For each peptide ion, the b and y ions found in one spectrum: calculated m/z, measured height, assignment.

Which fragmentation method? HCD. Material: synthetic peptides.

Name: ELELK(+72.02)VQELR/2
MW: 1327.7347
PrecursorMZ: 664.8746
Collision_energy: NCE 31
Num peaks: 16
175.119 94 y1
243.134 66 b2
288.203 29 y2
343.192 16 b5²⁺
372.177 35 b3
417.246 24 y3
422.748 14 y6²⁺
479.290 7 y7²⁺
521.277 8 b8²⁺
545.304 92 y4
600.353 4 y9²⁺
644.373 100 y5
844.489 72 y6
957.573 59 y7
1086.615 49 y8
1199.699 1 y9

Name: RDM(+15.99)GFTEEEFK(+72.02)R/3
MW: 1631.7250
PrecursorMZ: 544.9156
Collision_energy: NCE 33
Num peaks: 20
175.119 100 y1
210.089 9 b3²⁺
238.600 4 b4²⁺
261.655 8 y3²⁺
272.135 5 b2
362.658 9 b6²⁺
375.235 32 y2
419.171 8 b3
427.179 4 b7²⁺
455.219 6 y6²⁺
476.192 54 b4
522.303 74 y3
623.261 57 b5
651.346 76 y4
724.308 26 b6
780.389 92 y5
853.351 30 b7
909.431 36 y6
982.393 11 b8
1010.479 17 y7

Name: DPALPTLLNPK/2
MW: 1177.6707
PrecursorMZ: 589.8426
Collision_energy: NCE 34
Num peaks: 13
147.113 4 y1
213.087 29 b2
244.166 9 y2
284.124 100 b3
358.208 14 y3
391.742 6 y7²⁺
397.208 12 b4
471.293 7 y4
584.377 4 y5
685.424 6 y6
782.477 84 y7
895.561 8 y8
966.598 5 y9

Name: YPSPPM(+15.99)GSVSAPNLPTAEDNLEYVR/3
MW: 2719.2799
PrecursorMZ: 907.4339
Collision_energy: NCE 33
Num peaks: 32
175.119 11 y1
261.123 3 b2
274.187 4 y2
340.192 1 y5²⁺
348.155 3 b3
437.251 13 y3
445.208 1 b4
519.249 1 y8²⁺
542.261 1 b5
566.293 9 y4
653.817 16 y11²⁺
679.377 4 y5
689.296 2 b6
710.359 1 y12²⁺
746.318 2 b7
793.420 21 y6
815.907 1 y14²⁺
833.350 3 b8
908.447 22 y7
932.418 6 b9
1019.450 6 b10
1037.490 23 y8
1090.487 31 b11
1108.527 25 y9
1209.575 25 y10
1230.589 1 y23²⁺
1301.583 16 b13
1306.627 100 y11
1414.667 5 b14
1419.711 2 y12
1533.754 2 y13
1630.807 2 y14

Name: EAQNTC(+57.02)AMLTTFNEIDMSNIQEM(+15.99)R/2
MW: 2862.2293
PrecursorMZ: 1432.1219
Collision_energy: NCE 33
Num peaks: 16
175.119 100 y1
322.154 32 y2
329.146 28 b3
443.188 21 b4
451.197 51 y3
544.236 52 b5
579.255 57 y4
692.340 20 y5
806.383 45 y6
893.415 61 y7
1024.455 46 y8
1139.482 91 y9
1495.652 46 y12
1642.720 51 y13
1844.815 71 y15
1957.899 27 y16

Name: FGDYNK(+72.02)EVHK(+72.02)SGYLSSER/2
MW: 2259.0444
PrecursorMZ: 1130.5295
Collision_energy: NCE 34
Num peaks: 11
175.119 67 y1
320.124 43 b3
478.226 27 y4
591.310 20 y5
597.230 17 b5
811.394 23 y7
898.427 90 y8
1025.457 16 b8
1098.543 58 y9
1235.601 100 y10
1334.670 49 y11

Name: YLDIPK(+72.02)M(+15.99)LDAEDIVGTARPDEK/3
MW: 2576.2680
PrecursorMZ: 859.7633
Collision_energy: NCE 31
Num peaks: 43
147.113 15 y1
276.155 11 y2
277.155 32 b2
392.182 100 b3
486.759 5 y9²⁺
488.235 8 y4
505.266 9 b4
543.301 1 y10²⁺
600.815 2 y11²⁺
602.318 1 b5
644.336 4 y5
665.336 1 y12²⁺
689.334 1 b11²⁺
700.854 2 y13²⁺
715.373 8 y6
758.368 5 y14²⁺
802.435 1 b6
816.421 8 y7
852.924 1 b14²⁺
873.442 31 y8
888.428 3 y16²⁺
931.958 1 b16²⁺
949.470 1 b7
967.477 3 b17²⁺
972.511 19 y9
1037.012 46 y18²⁺
1045.527 2 b18²⁺
1062.554 2 b8
1085.595 12 y10
1093.554 10 y19²⁺
1094.054 1 b19²⁺
1151.068 2 y20²⁺
1151.567 1 b20²⁺
1177.581 1 b9
1200.622 6 y11
1207.610 1 y21²⁺
1329.664 1 y12
1377.661 3 b11
1400.702 7 y13
1515.729 2 y14
1628.813 2 y15
1761.862 1 b15
1775.848 1 y16

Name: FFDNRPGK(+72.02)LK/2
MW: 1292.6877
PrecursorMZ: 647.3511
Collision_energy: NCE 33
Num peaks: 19
147.113 72 y1
260.197 46 y2
295.144 20 b2
389.188 7 b6²⁺
410.171 10 b3
442.769 88 y7²⁺
460.313 7 y3
500.283 13 y8²⁺
517.756 24 b8²⁺
573.817 57 y9²⁺
614.387 49 y5
680.315 35 b5
770.488 10 y6
834.389 14 b7
884.531 39 y7
999.558 100 y8
1034.505 62 b8
1146.627 43 y9
1147.589 43 b9

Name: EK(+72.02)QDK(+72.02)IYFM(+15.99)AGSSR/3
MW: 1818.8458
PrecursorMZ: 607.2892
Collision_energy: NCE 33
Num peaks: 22
136.073 100 immonium Y
175.119 22 y1
262.151 4 y2
312.642 3 y6²⁺
330.166 16 b2
349.183 6 y3
386.176 13 y7²⁺
387.187 10 b5²⁺
406.204 48 y4
443.729 2 b6²⁺
458.225 11 b3
467.708 3 y8²⁺
477.242 93 y5
573.251 10 b4
624.277 57 y6
672.313 2 b9²⁺
771.345 56 y7
773.368 41 b5
886.452 25 b6
934.409 42 y8
1047.493 2 y9
1049.515 10 b7

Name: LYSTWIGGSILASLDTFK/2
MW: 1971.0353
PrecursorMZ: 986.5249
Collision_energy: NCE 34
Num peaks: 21
147.113 17 y1
277.155 39 b2
294.181 11 y2
364.187 11 b3
395.229 18 y3
465.234 3 b4
510.256 24 y4
623.340 18 y5
651.314 6 b5
710.372 41 y6
764.398 4 b6
781.409 36 y7
894.493 29 y8
965.473 3 b9
1007.577 10 y9
1094.609 11 y10
1151.631 20 y11
1191.641 6 b11
1208.652 100 y12
1321.736 44 y13
1507.816 12 y14

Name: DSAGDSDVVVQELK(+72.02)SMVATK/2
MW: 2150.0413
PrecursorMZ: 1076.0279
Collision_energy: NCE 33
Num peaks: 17
147.113 49 y1
203.066 21 b2
319.198 34 y3
331.125 27 b4
418.266 19 y4
446.152 38 b5
549.307 20 y5
636.339 61 y6
648.211 40 b7
747.279 44 b8
836.455 39 y7
846.348 20 b9
949.539 38 y8
1206.640 49 y10
1305.708 100 y11
1404.777 48 y12
1503.845 25 y13